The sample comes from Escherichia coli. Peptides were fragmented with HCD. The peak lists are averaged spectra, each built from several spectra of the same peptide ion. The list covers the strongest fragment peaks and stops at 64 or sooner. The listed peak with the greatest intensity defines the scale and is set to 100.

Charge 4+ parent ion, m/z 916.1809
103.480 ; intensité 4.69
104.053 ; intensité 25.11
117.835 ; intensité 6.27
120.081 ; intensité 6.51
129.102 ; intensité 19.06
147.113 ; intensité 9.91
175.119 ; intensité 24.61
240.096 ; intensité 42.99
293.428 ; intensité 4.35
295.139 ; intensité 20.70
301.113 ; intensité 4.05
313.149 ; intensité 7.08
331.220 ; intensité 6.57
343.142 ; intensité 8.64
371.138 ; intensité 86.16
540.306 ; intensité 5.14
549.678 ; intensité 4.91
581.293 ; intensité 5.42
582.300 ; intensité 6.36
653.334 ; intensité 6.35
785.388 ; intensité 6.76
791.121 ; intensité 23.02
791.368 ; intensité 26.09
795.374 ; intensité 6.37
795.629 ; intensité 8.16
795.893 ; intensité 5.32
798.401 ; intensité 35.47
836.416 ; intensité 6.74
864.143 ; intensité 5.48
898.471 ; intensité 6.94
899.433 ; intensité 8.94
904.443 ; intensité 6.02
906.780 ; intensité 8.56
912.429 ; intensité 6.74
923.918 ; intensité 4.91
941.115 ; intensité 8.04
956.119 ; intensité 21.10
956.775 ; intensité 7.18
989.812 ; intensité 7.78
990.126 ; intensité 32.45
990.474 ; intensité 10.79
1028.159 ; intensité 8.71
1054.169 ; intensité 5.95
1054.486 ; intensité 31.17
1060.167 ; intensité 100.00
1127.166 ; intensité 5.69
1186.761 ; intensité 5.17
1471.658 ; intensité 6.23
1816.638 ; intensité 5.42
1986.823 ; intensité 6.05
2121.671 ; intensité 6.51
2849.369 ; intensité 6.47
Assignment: Q(pyro)QMLPNTN(deam)GGMLNSNRNPDSSLNQQHMLPERR
Confidence in the match: 0.50
Could also be: Q(pyro)QMLPNTNGGMLNSNRN(deam)PDSSLNQQHMLPERR 0.15; Q(pyro)QMLPN(deam)TNGGMLNSNRNPDSSLNQQHMLPERR 0.10; Q(pyro)QMLPNTNGGMLNSN(deam)RNPDSSLNQQHMLPERR 0.10; none of these 0.15
The peaks do not settle the modification site.
Assigned peaks (top candidate): 175.119 [y1 +R], 331.220 [y2 +R], 798.401 [y13++], 904.443 [y15++ +PD], 956.119 [y25+++], 989.812 [y26+++ +T], 1060.167 [y28+++ +PN], 240.096 [b2 +Q(pyro)Q], 371.138 [b3 +M], 343.142 [a3], 295.139 [int(PNT-H2O)], 313.149 [int(PNT)], 104.053 [immonium M]